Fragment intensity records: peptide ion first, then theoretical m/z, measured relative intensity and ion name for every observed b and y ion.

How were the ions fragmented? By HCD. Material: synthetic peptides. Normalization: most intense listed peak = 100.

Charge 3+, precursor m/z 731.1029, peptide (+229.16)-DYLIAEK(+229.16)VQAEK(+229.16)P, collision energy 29
Mz: 116.071 | rel: 4 | assignment: y(1)
Mz: 345.197 | rel: 68 | assignment: b(1)
Mz: 473.328 | rel: 61 | assignment: y(2)
Mz: 508.260 | rel: 29 | assignment: b(2)
Mz: 602.371 | rel: 21 | assignment: y(3)
Mz: 621.345 | rel: 36 | assignment: b(3)
Mz: 629.400 | rel: 64 | assignment: y(7)²⁺
Mz: 646.387 | rel: 71 | assignment: b(7)²⁺
Mz: 673.408 | rel: 39 | assignment: y(4)
Mz: 693.922 | rel: 25 | assignment: y(8)²⁺
Mz: 695.921 | rel: 100 | assignment: b(8)²⁺
Mz: 729.440 | rel: 61 | assignment: y(9)²⁺
Mz: 734.429 | rel: 36 | assignment: b(4)
Mz: 759.950 | rel: 64 | assignment: b(9)²⁺
Mz: 785.982 | rel: 43 | assignment: y(10)²⁺
Mz: 795.469 | rel: 32 | assignment: b(10)²⁺
Mz: 801.467 | rel: 39 | assignment: y(5)
Mz: 805.466 | rel: 21 | assignment: b(5)
Mz: 842.524 | rel: 25 | assignment: y(11)²⁺
Mz: 859.990 | rel: 50 | assignment: b(11)²⁺
Mz: 900.535 | rel: 14 | assignment: y(6)
Mz: 924.056 | rel: 39 | assignment: y(12)²⁺
Mz: 934.508 | rel: 21 | assignment: b(6)

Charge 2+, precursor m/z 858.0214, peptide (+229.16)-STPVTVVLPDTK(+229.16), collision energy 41
Mz: 317.202 | rel: 45 | assignment: b(1)
Mz: 376.276 | rel: 23 | assignment: y(1)
Mz: 418.250 | rel: 56 | assignment: b(2)
Mz: 477.323 | rel: 90 | assignment: y(2)
Mz: 515.303 | rel: 2 | assignment: b(3)
Mz: 592.350 | rel: 7 | assignment: y(3)
Mz: 614.371 | rel: 24 | assignment: b(4)
Mz: 689.403 | rel: 100 | assignment: y(4)
Mz: 715.419 | rel: 44 | assignment: b(5)
Mz: 802.487 | rel: 28 | assignment: y(5)
Mz: 814.487 | rel: 40 | assignment: b(6)
Mz: 901.556 | rel: 13 | assignment: y(6)
Mz: 913.556 | rel: 35 | assignment: b(7)
Mz: 1000.624 | rel: 4 | assignment: y(7)
Mz: 1026.640 | rel: 12 | assignment: b(8)
Mz: 1101.672 | rel: 5 | assignment: y(8)
Mz: 1238.719 | rel: 2 | assignment: b(10)
Mz: 1297.793 | rel: 4 | assignment: y(10)

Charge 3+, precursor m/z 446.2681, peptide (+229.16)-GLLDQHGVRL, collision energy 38
Mz: 132.102 | rel: 2 | assignment: y(1)
Mz: 287.192 | rel: 29 | assignment: b(1)
Mz: 288.203 | rel: 10 | assignment: y(2)
Mz: 291.180 | rel: 40 | assignment: y(5)²⁺
Mz: 387.271 | rel: 8 | assignment: y(3)
Mz: 400.276 | rel: 81 | assignment: b(2)
Mz: 412.722 | rel: 2 | assignment: y(7)²⁺
Mz: 444.293 | rel: 100 | assignment: y(4)
Mz: 447.256 | rel: 2 | assignment: b(6)²⁺
Mz: 469.264 | rel: 4 | assignment: y(8)²⁺
Mz: 475.766 | rel: 3 | assignment: b(7)²⁺
Mz: 513.360 | rel: 28 | assignment: b(3)
Mz: 581.352 | rel: 22 | assignment: y(5)
Mz: 628.387 | rel: 71 | assignment: b(4)
Mz: 709.410 | rel: 3 | assignment: y(6)
Mz: 756.445 | rel: 11 | assignment: b(5)
Mz: 824.437 | rel: 4 | assignment: y(7)
Mz: 937.521 | rel: 1 | assignment: y(8)

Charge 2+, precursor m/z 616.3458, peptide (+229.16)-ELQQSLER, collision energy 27
Mz: 175.119 | rel: 100 | assignment: y(1)
Mz: 304.162 | rel: 4 | assignment: y(2)
Mz: 359.213 | rel: 34 | assignment: b(1)
Mz: 417.246 | rel: 3 | assignment: y(3)
Mz: 472.297 | rel: 13 | assignment: b(2)
Mz: 504.278 | rel: 5 | assignment: y(4)
Mz: 600.355 | rel: 13 | assignment: b(3)
Mz: 728.414 | rel: 11 | assignment: b(4)
Mz: 760.395 | rel: 6 | assignment: y(6)
Mz: 815.446 | rel: 10 | assignment: b(5)
Mz: 873.479 | rel: 13 | assignment: y(7)
Mz: 928.530 | rel: 9 | assignment: b(6)
Mz: 1057.573 | rel: 31 | assignment: b(7)

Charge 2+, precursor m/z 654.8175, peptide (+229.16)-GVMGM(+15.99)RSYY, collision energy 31
Mz: 182.081 | rel: 51 | assignment: y(1)
Mz: 287.192 | rel: 62 | assignment: b(1)
Mz: 345.145 | rel: 56 | assignment: y(2)
Mz: 386.260 | rel: 97 | assignment: b(2)
Mz: 439.233 | rel: 81 | assignment: b(6)²⁺
Mz: 482.749 | rel: 30 | assignment: b(7)²⁺
Mz: 517.301 | rel: 91 | assignment: b(3)
Mz: 564.281 | rel: 40 | assignment: b(8)²⁺
Mz: 574.322 | rel: 100 | assignment: b(4)
Mz: 588.278 | rel: 44 | assignment: y(4)
Mz: 721.357 | rel: 37 | assignment: b(5)
Mz: 792.334 | rel: 19 | assignment: y(6)
Mz: 923.375 | rel: 33 | assignment: y(7)